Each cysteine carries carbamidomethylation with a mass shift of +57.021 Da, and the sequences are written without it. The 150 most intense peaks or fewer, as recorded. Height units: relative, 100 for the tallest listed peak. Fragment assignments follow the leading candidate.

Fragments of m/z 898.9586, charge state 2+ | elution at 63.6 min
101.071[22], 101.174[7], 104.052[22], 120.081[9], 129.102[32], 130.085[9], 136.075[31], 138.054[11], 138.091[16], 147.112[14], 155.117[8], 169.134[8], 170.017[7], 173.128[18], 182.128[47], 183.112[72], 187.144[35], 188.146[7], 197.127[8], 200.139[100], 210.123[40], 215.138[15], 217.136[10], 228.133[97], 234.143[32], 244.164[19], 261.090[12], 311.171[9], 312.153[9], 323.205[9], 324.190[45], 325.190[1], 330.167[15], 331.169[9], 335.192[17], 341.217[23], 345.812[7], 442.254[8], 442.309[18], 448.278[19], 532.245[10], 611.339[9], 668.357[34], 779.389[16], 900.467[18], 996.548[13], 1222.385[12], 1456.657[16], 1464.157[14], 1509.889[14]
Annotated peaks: a1 at 101.071, Imm-M at 104.052, y1-18 at 129.102, y1-17 at 130.085, Imm-Y at 136.075, y1 at 147.112, int LT-28 at 187.144, int LT-28+i at 188.146, int LT-18 at 197.127, a2 at 200.139, b2-18 at 210.123, int LT at 215.138, b2 at 228.133, y2 at 234.143, int ME at 261.090, int ESL-18 at 312.153, b3-18 at 323.205, b3-17 at 324.190, b3-17+i at 325.190, int ESL at 330.167, y3 at 335.192, b3 at 341.217, y4 at 448.278, y5 at 611.339, y6 at 668.357, y7-17 at 779.389
Candidates:
1. QVIMEAESLQGYLTSK (very high, 99%)
PTMs: none
Chemical formula: C78H129N19O27S
Calculated mass: 1795.9026 Da
Mass error: +0.0 ppm
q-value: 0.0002
Observed mass: 1795.903 Da

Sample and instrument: The sample: material: cell pellet. The digestion used trypsin. MS instrument: Q Exactive.